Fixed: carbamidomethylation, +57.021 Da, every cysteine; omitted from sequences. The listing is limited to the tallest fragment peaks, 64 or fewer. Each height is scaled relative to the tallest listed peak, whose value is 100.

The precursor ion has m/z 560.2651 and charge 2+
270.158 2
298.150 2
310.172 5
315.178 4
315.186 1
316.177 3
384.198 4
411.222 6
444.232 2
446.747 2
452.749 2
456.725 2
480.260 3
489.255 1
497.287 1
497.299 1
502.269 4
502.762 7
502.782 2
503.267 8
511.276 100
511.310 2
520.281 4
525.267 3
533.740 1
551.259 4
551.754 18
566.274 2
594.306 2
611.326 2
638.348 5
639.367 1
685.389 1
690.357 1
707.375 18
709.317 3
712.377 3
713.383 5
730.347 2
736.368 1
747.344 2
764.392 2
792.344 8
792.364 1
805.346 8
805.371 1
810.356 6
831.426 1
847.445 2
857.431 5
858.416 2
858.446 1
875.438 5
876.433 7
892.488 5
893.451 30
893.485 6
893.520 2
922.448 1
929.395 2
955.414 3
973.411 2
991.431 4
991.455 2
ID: KWS(+79.97)LNTYK
Reliability: secure
Other possibilities: none close
Modified residues: phosphorylation on S3 | Error: -0.5 ppm | Matched intensity: 70% | Bond coverage: 7 of 7 | Protein: Arfaptin-1 (ARFIP1, P53367) | Protein positions: 130-137 | Organism: Homo sapiens | Precursor neutral mass: 1118.516 Da | Residues the ladder does not order: none
Peak annotations: y2 +YK = 310.172; y3 +T = 411.222; y4 +N = 525.267; y5 +L = 638.348; y6 +S(+79.97) = 805.346; y7 +W = 991.431; b2 +KW = 315.178; b5 +S(+79.97)LN = 709.317; b6 +T = 810.356; b7 +Y = 973.411; y6-H3PO4 = 707.375; y7-H3PO4 = 893.451; b2-NH3 = 298.150; b3-H3PO4 = 384.198; b4-H3PO4 = 497.287; b5-H3PO4 = 611.326; b6-H3PO4 = 712.377; b6-H2O = 792.344; b7-H3PO4 = 875.438; b7-H2O = 955.414; precursor-H3PO4++ = 511.276; precursor-H2O++ = 551.259; precursor-NH3++ = 551.754

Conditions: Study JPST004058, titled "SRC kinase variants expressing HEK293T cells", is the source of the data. Sample from Homo sapiens. Recorded for this sample: strain: HEK293T; material: cell lysate; extract: TiO2 phosphopeptide enrichment; genotype: GFP only (control). Peptides were produced with trypsin as the protease.